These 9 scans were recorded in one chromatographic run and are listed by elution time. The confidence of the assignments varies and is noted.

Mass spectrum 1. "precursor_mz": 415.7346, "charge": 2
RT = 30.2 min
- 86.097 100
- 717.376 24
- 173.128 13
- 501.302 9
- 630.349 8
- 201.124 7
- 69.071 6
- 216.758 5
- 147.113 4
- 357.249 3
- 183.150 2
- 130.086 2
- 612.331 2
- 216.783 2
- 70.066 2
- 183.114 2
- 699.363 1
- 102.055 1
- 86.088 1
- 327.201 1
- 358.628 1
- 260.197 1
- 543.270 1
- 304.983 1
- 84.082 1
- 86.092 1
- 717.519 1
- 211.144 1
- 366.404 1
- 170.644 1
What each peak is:
m/z 86.097: imm L/I
m/z 717.376: y7
m/z 173.128: a2
m/z 501.302: y5
m/z 630.349: y6
m/z 201.124: b2
m/z 147.113: y1
m/z 357.249: y3
m/z 183.150: internal-PI-CO
m/z 130.086: y1-NH3
m/z 612.331: y6-H2O
m/z 70.066: imm P
m/z 183.114: b2-H2O
m/z 699.363: y7-H2O
m/z 102.055: imm E
m/z 260.197: y2
m/z 84.082: imm K-NH3
m/z 211.144: internal-PI
Potential peptides:
#1 ISESGPIK (prob. 90%)
Intensity explained: 89%
Bond coverage: 6 of 7

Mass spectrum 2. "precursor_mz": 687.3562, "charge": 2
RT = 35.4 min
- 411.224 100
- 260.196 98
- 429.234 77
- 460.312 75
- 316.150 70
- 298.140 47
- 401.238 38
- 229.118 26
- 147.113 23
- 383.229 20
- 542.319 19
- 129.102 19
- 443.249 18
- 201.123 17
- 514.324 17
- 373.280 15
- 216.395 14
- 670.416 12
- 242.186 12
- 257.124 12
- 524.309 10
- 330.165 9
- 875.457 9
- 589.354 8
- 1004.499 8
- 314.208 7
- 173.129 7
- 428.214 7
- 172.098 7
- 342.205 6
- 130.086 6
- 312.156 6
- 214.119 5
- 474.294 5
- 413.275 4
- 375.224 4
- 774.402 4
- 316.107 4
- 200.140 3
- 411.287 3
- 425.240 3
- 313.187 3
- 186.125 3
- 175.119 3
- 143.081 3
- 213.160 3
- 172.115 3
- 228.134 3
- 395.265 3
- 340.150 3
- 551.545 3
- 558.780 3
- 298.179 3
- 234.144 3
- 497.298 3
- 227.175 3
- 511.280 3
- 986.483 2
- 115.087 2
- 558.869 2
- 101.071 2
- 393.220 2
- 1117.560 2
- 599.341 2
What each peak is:
m/z 147.113: y1
m/z 129.102: y1-H2O
m/z 257.124: b3
m/z 875.457: y8
m/z 1004.499: y9
m/z 130.086: y1-NH3
m/z 143.081: b2
m/z 234.144: y2
m/z 986.483: y9-H2O
m/z 115.087: a2
m/z 101.071: imm Q
Potential peptides:
#1 AANLETANQNISK (prob. 80%)
#2 something unlisted (prob. 20%)

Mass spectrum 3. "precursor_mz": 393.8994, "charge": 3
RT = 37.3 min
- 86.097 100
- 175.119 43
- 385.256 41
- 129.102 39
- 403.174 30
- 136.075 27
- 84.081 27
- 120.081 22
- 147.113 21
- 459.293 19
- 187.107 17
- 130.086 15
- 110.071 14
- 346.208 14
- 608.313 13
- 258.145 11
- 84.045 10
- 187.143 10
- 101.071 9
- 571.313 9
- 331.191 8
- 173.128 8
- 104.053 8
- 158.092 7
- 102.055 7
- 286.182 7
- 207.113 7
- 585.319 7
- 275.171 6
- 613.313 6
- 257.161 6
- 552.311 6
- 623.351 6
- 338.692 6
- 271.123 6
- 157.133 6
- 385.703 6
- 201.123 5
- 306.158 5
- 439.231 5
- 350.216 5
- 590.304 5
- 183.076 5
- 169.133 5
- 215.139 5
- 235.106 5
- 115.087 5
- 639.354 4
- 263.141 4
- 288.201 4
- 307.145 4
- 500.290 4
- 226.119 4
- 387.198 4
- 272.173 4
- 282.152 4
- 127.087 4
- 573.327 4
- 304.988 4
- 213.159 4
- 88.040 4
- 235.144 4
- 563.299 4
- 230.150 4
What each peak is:
m/z 86.097: imm L/I
m/z 129.102: y1-H2O
m/z 84.081: imm K-NH3
m/z 147.113: y1
m/z 459.293: y4
m/z 130.086: y1-NH3
m/z 110.071: imm H
m/z 346.208: y3
m/z 608.313: b6
m/z 258.145: y2-NH3
m/z 84.045: imm Q-NH3
m/z 101.071: imm Q
m/z 275.171: y2
m/z 257.161: y2-H2O
m/z 350.216: b3
m/z 590.304: b6-H2O
m/z 213.159: b2
m/z 230.150: y4²⁺
Potential peptides:
#1 VIHGNSLLAQK (prob. 95%)
Intensity explained: 45%
Bond coverage: 7 of 10

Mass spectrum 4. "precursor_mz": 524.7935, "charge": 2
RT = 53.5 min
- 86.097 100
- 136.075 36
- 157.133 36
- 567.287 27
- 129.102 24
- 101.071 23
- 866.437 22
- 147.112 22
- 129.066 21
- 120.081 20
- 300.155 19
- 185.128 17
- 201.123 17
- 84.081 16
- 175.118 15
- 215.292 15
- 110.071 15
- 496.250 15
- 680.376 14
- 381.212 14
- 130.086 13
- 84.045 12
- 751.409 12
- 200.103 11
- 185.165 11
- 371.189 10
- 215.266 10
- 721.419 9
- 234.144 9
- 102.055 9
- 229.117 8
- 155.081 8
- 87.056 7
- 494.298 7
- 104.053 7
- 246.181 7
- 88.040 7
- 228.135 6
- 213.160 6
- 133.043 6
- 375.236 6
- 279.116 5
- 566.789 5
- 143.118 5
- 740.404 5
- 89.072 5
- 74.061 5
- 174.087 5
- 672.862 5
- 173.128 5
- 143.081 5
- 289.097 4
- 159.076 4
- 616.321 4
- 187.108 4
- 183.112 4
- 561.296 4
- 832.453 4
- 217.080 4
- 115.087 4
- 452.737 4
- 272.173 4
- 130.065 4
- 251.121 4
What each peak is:
m/z 86.097: imm L/I
m/z 129.102: y1-H2O
m/z 101.071: a2
m/z 147.112: y1
m/z 129.066: b2
m/z 120.081: imm F
m/z 84.081: imm K-NH3
m/z 381.212: y3
m/z 130.086: y1-NH3
m/z 84.045: imm Q-NH3
m/z 200.103: b3
m/z 721.419: y6
m/z 234.144: y2
m/z 87.056: imm N
m/z 494.298: y4
m/z 832.453: y7-NH3
Potential peptides:
#1 GAAQNILFSK (prob. 95%)
Intensity explained: 41%
Bond coverage: 7 of 9

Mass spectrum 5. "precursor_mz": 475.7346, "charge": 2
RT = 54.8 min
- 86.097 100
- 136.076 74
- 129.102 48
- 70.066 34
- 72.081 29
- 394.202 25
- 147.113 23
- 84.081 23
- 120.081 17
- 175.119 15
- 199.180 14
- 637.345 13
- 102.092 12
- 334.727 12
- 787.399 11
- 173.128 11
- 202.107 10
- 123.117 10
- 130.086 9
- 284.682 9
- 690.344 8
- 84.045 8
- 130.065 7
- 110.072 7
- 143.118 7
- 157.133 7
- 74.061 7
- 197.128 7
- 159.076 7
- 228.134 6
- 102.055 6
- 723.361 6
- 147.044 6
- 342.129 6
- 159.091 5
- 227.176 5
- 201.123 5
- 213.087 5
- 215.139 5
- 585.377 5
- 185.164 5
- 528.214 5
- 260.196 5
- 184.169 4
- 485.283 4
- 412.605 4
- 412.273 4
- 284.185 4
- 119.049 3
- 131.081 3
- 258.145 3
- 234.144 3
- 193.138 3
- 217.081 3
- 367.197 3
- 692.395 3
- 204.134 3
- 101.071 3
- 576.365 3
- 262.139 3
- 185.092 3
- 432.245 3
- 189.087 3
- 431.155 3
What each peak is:
m/z 86.097: imm L/I
m/z 136.076: imm Y
m/z 129.102: y1-H2O
m/z 70.066: imm P
m/z 394.202: y6²⁺
m/z 147.113: y1
m/z 84.081: imm K-NH3
m/z 787.399: y6
m/z 130.086: y1-NH3
m/z 690.344: y5
m/z 84.045: imm E-H2O
m/z 102.055: imm E
m/z 342.129: internal-PDE
m/z 159.091: imm W
m/z 213.087: internal-PD
m/z 260.196: y2
m/z 185.092: internal-PD-CO
m/z 431.155: internal-DEW
Potential peptides:
#1 YPDEWLK (prob. 60%)
#2 something unlisted (prob. 40%)

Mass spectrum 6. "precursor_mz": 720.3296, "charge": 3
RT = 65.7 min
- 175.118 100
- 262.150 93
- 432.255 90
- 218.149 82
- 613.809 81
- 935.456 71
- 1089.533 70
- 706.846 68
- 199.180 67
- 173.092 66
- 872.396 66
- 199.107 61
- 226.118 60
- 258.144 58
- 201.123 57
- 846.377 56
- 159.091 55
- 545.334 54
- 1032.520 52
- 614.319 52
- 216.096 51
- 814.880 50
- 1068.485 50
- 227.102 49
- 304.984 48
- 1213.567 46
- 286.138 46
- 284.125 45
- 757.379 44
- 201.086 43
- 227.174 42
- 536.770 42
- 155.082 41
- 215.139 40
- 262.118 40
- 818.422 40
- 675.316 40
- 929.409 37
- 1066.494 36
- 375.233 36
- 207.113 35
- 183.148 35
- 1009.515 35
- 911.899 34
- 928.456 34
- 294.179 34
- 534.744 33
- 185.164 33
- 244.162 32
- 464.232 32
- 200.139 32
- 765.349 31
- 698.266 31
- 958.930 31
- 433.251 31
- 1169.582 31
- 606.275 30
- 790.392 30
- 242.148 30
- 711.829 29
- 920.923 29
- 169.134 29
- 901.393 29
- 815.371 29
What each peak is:
m/z 218.149: y2
m/z 613.809: y12²⁺
m/z 706.846: y13²⁺
m/z 173.092: a2
m/z 872.396: y16²⁺
m/z 258.144: internal-GSI
m/z 201.123: y2-NH3
m/z 159.091: imm W
m/z 814.880: y15²⁺
m/z 284.125: b3-H2O
m/z 757.379: y14²⁺
m/z 201.086: b2
m/z 536.770: y10²⁺
m/z 929.409: y17²⁺
m/z 200.139: y2-H2O
m/z 1169.582: y11
m/z 920.923: y17-NH3²⁺
Potential peptides:
#1 EATNDDTWGPHGSIMSEIAK (prob. 99%)
Intensity explained: 30%
Bond coverage: 10 of 19

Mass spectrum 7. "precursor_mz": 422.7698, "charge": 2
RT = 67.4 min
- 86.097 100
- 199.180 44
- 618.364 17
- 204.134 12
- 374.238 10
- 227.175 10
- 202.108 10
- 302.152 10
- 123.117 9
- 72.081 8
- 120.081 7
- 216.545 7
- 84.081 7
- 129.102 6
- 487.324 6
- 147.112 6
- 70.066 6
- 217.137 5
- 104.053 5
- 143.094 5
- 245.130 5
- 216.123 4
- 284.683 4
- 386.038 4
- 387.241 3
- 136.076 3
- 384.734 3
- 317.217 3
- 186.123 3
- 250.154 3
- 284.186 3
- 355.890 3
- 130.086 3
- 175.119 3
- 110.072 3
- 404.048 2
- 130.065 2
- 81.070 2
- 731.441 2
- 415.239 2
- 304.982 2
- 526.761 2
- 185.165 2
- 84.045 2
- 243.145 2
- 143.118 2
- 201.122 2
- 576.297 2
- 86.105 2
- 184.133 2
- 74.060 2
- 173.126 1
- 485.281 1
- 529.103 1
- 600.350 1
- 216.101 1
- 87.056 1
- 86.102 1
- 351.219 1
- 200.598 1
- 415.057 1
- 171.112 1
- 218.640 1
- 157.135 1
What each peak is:
m/z 86.097: imm L/I
m/z 199.180: a2
m/z 618.364: y6
m/z 204.134: y2
m/z 374.238: y4
m/z 227.175: b2
m/z 302.152: internal-MLG
m/z 84.081: imm K-NH3
m/z 129.102: y1-H2O
m/z 487.324: y5
m/z 147.112: y1
m/z 217.137: internal-IM-CO
m/z 104.053: imm M
m/z 245.130: internal-IM
m/z 317.217: y3
m/z 186.123: y2-H2O
m/z 130.086: y1-NH3
m/z 731.441: y7
m/z 415.239: internal-IMLG
m/z 143.118: internal-LG-CO
m/z 171.112: internal-LG
Potential peptides:
#1 LIMLGIGK (prob. 99%)
Intensity explained: 67%
Bond coverage: 7 of 7

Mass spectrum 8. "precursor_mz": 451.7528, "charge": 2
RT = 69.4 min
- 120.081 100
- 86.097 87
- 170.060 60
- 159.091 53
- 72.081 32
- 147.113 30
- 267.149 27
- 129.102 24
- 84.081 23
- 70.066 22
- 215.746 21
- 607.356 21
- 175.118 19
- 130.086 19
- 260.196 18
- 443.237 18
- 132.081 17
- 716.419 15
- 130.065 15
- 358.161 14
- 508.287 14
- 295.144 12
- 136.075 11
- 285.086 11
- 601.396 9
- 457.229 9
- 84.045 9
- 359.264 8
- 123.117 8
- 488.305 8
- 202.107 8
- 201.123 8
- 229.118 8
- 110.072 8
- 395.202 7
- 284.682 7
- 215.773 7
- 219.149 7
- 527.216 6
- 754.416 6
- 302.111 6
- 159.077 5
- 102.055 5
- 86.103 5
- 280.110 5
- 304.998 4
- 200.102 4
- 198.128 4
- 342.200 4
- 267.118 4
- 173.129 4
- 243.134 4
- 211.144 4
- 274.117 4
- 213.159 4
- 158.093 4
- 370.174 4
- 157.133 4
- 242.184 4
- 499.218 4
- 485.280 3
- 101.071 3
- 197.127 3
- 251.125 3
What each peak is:
m/z 86.097: imm L/I
m/z 159.091: imm W
m/z 72.081: imm V
m/z 147.113: y1
m/z 129.102: y1-H2O
m/z 84.081: imm K-NH3
m/z 130.086: y1-NH3
m/z 260.196: y2
m/z 443.237: p-NH3²⁺
m/z 716.419: y6
m/z 358.161: internal-DIE
m/z 601.396: y5
m/z 457.229: internal-DIEV
m/z 84.045: imm E-H2O
m/z 359.264: y3
m/z 488.305: y4
m/z 302.111: b2
m/z 102.055: imm E
m/z 342.200: internal-IEV
m/z 274.117: a2
m/z 242.184: y2-H2O
Potential peptides:
#1 WDIEVLK (prob. 98%)
Intensity explained: 44%
Bond coverage: 6 of 6

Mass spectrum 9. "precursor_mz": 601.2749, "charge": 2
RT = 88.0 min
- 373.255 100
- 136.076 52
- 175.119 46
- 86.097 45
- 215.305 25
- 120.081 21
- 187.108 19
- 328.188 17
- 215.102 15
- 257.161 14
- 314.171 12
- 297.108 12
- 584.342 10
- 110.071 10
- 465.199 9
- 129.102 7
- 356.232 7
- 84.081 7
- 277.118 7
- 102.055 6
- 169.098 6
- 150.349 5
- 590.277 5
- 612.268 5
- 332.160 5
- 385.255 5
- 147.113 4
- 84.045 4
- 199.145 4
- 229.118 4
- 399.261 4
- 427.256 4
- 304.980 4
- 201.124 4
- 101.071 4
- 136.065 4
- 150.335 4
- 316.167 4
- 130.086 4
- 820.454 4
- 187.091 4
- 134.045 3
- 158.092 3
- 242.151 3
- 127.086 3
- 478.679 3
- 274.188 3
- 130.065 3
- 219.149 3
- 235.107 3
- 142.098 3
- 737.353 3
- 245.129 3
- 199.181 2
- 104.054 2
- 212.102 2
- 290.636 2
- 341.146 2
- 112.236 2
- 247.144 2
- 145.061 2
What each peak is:
m/z 136.076: imm Y
m/z 120.081: imm F
m/z 187.108: a2
m/z 215.102: b2
m/z 314.171: b3
m/z 297.108: y2
m/z 465.199: y4
m/z 102.055: imm E
m/z 590.277: b5
m/z 612.268: y5
m/z 332.160: internal-PAY
m/z 84.045: imm E-H2O
m/z 316.167: internal-FPA
m/z 134.045: y1
m/z 737.353: b6
Potential peptides:
#1 DVVFEFPAYD (prob. 75%)
#2 something unlisted (prob. 25%)

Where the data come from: Proteolytic enzyme: trypsin. Instrument: Q Exactive HF-X (fragmentation by HCD).